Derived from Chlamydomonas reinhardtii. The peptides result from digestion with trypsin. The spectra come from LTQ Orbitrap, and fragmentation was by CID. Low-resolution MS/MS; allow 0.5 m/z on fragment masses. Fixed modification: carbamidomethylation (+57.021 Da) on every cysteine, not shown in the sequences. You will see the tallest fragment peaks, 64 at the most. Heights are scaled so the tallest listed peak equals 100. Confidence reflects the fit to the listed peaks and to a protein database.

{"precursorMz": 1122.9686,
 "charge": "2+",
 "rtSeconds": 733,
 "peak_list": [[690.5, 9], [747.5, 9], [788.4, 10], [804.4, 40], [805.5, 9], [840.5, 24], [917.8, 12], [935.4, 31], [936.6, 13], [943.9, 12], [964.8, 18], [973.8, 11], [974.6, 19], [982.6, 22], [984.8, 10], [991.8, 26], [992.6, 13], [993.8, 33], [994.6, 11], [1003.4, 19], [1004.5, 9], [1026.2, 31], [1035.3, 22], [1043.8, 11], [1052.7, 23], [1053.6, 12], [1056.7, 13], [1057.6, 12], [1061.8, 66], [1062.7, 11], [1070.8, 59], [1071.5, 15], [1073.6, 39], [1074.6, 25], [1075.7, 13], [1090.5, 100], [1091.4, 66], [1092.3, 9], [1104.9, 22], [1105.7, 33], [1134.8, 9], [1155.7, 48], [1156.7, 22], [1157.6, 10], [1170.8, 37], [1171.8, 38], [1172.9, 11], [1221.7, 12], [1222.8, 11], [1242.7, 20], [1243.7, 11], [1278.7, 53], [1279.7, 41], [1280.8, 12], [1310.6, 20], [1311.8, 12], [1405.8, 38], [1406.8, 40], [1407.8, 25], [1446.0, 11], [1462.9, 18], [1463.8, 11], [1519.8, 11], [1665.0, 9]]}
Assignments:
m/z 840.5: y11
m/z 1003.4: y12
m/z 1090.5: y13
m/z 1310.6: y15
m/z 993.8: y23^2+
m/z 1073.6: y24^2+
m/z 788.4: b9
m/z 935.4: b10
m/z 1155.7: b12
m/z 1242.7: b13
m/z 1405.8: b14
m/z 1462.9: b15
m/z 1519.8: b16
m/z 1070.8: b24^2+
m/z 974.6: b11-H2O
m/z 936.6: b10 isotope
m/z 1004.5: y12 isotope
m/z 1091.4: y13 isotope
m/z 1156.7: b12 isotope
m/z 1243.7: b13 isotope
m/z 1311.8: y15 isotope
m/z 1406.8: b14 isotope
m/z 1463.8: b15 isotope
Proposed sequence: VCGRGGGGSFGYSYGGGSGGGFSAS [firm]
Elemental formula: C94H133N29O34S; Monoisotopic mass: 2243.9290 Da; Precursor mass error: -2.8 ppm; Matched intensity: 46%; Bonds covered: 10 of 24; Order taken from the database: G3-S9, G11-Y12, G17-A24